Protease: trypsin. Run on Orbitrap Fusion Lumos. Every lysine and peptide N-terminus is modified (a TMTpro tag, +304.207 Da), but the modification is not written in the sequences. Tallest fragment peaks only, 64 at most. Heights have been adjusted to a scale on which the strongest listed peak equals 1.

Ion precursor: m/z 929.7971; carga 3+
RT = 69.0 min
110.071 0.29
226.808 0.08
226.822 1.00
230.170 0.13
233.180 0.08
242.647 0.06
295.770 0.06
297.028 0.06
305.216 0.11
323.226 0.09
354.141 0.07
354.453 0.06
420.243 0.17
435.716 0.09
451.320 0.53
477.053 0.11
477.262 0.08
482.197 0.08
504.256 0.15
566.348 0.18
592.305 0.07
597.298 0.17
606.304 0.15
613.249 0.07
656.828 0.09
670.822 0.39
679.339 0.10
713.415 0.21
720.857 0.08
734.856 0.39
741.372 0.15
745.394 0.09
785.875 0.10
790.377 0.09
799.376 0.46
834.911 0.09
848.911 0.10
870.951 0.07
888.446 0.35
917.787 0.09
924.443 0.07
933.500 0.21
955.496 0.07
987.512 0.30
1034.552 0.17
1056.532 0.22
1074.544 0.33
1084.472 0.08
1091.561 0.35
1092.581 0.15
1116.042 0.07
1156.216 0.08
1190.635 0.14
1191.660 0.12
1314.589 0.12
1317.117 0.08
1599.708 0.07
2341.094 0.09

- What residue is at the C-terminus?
  Lysine [K].

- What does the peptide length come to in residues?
  The peptide has 19 residues.

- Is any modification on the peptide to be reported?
  Yes. What should be reported: deamidation on Q9.

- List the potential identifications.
  DGYTFVSHQ[Deamidated]QEVGTGYFDK [90%]; or DGYTFVSHQQ[Deamidated]EVGTGYFDK [5%]
Localization is not certain.

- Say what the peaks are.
  H immonium 110.071
tag ion 305.216
SHQ[Deamidated] internal 354.141
b1 420.243
y1 451.320
b2 477.262
SHQ[Deamidated]Q internal 482.197
y2 566.348
b8-H2O 2+ 597.298
b8 2+ 606.304
b9 2+ 670.822
y3 713.415
b10 2+ 734.856
b4 741.372
b11-H2O 2+ 790.377
b11 2+ 799.376
b12 2+ 848.911
b5 888.446
y5 933.500
b6 987.512
y6 1034.552
b7-H2O 1056.532
b7 1074.544
y7 1091.561
y8 1190.635